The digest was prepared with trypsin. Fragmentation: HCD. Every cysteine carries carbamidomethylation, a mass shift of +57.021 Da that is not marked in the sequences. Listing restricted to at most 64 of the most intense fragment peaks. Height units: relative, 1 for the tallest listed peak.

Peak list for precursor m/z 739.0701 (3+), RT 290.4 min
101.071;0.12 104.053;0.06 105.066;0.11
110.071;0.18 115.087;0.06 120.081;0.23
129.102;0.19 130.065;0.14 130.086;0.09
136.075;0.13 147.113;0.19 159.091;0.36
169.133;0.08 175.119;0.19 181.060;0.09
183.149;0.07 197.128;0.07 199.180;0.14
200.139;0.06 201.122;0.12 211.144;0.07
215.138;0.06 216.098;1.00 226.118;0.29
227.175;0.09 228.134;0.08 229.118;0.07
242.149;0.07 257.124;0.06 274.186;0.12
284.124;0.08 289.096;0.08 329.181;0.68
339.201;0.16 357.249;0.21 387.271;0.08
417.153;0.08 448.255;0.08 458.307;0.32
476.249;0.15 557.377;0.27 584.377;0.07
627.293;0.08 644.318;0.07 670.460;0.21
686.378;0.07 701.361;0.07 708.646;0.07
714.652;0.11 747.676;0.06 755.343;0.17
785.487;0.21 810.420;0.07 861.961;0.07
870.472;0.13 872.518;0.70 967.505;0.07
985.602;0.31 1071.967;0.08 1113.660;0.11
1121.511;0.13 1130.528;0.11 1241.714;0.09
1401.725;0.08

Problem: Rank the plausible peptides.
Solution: SQLFPQLCQQLSDLVALVR, secure, 99%

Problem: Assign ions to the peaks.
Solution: 216.098 b2+ | 872.518 y8+ | 329.181 b3+ | 458.307 y4+ | 985.602 y9+ | 226.118 int. PQ | 557.377 y5+ | 120.081 imm F | 670.460 y6+ | 785.487 y7+ | 175.119 y1+ | 339.201 int. PQL | 476.249 b4+ | 870.472 y15++ | 101.071 imm Q | 274.186 y2+ | 201.122 int. LS | 1113.660 y10+ | 1241.714 y11+ | 627.293 int. PQLCQ | 448.255 a4+ | 289.096 int. CQ | 387.271 y3+ | 417.153 int. CQQ | 701.361 b6+ | 242.149 int. QL | 861.961 y15-NH3++ | 229.118 int. DL | 257.124 int. QQ

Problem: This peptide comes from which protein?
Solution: Dynein axonemal heavy chain 1 (DNAH1, Q9P2D7), residues 1460 to 1478.

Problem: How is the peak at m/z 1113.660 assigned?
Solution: For m/z 1113.660, the assignment is y10+: the last 10 residues (QLSDLVALVR), charge 1+.

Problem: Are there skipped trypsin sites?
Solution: There are none.